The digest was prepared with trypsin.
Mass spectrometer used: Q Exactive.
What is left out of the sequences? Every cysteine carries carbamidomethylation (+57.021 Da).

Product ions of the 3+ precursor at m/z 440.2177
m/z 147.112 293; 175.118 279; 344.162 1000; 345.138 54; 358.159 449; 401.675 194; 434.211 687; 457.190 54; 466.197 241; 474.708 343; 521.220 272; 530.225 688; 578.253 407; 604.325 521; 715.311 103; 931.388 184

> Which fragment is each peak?
147.112 (y1) | 345.138 (SEQ internal) | 358.159 (b5^2) | 401.675 (b6^2) | 434.211 (precursor-H2O^3) | 457.190 (b7-H2O^2) | 466.197 (b7^2) | 521.220 (b8-H2O^2) | 530.225 (b8^2) | 578.253 (b4) | 604.325 (y5) | 715.311 (b5) | 931.388 (b7)

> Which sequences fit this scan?
YREEHSEQIK
Conf.: very high

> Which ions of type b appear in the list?
b4, b5, b6, b7 and b8.